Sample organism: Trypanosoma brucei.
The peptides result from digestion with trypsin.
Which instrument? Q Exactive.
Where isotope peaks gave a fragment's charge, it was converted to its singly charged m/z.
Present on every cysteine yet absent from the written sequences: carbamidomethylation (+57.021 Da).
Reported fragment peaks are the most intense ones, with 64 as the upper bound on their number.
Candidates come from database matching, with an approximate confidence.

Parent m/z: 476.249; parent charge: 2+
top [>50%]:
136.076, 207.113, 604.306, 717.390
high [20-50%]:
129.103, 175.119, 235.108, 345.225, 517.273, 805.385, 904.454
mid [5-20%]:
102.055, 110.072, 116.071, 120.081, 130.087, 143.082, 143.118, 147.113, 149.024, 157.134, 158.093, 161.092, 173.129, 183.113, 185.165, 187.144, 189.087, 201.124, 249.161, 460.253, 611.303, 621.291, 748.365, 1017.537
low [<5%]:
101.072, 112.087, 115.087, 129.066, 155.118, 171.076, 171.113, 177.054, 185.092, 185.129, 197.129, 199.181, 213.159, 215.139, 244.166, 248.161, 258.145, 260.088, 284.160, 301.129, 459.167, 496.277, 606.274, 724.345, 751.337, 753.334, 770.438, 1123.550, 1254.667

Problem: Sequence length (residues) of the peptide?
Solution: It contains 9 residues.

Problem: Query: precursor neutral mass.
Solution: 950.483 Da, i.e. (m/z − 1.00728) × 2.

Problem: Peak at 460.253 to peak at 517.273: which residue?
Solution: The step is 57.020; glycine (G) has residue mass 57.021 and matches it.

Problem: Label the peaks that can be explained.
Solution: 175.119 y1 +R; 345.225 y3 +VA; 460.253 y4 +D; 517.273 y5 +G; 604.306 y6 +S; 717.390 y7 +I; 235.108 b2 +AY; 158.093 y1-NH3; 207.113 a2; 143.118 int. VA-CO; 171.113 int. VA; 173.129 int. IS-CO; 183.113 int. IS-H2O; 201.124 int. IS; 258.145 int. ISG; 260.088 int. SGD; 112.087 R-NH3 immonium; 136.076 Y immonium

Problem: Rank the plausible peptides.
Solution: AYISGDVAR [confident, 99%]

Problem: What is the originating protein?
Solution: CYTH domain-containing protein (Tb10.61.1110, Q387X8), residues 407 to 415.

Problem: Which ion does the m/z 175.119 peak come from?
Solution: The ion observed at m/z 175.119 is y1. It represents the last residue (R), charge 1+.

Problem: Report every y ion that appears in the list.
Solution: y1, y3, y4, y5, y6 and y7.

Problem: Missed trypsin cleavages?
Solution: There are none.